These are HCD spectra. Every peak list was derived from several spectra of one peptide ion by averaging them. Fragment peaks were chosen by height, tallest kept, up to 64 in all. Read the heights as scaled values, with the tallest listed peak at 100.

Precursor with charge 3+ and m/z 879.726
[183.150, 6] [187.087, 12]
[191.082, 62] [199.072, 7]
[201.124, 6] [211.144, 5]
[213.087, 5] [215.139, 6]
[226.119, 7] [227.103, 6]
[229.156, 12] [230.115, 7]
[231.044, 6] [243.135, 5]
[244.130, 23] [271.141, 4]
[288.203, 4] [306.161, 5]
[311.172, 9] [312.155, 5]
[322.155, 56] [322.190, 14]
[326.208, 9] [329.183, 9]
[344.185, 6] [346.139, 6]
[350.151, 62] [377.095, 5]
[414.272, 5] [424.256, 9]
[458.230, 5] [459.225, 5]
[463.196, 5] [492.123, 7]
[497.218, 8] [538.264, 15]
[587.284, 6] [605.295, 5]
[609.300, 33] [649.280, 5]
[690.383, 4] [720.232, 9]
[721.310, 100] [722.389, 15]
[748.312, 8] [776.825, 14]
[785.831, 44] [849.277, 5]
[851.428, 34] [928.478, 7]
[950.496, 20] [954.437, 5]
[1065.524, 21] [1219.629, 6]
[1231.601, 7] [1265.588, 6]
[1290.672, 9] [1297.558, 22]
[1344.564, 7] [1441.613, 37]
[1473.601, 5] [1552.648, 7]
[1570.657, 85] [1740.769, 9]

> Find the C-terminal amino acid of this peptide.
The residue is arginine (R).

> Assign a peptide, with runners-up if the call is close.
- YWFESLAGIPC(gsh)DVEIASEFR, 0.99

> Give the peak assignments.
183.15 int. IP-CO
201.12 int. SL
211.14 int. IP
215.14 int. EI-CO
226.12 y3++
243.14 int. EI
322.16 a2
322.19 y2
329.18 int. SLAG
350.15 b2
463.20 int. WFE
497.22 b3
538.26 y4
609.30 y5
720.23 int. PC(gsh)DV
722.39 y6
776.83 y11-H2O++
785.83 y11++
849.28 int. PC(gsh)DVE
851.43 y7
950.50 y8
954.44 b8
1065.52 y9
1473.60 y10
1552.65 y11-H2O
1570.66 y11
1740.77 y13

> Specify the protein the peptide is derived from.
Glutamine--fructose-6-phosphate aminotransferase [isomerizing] (glmS, P17169), residues 313 to 332.

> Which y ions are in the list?
y2, y3, y4, y5, y6, y7, y8, y9, y10, y11 and y13.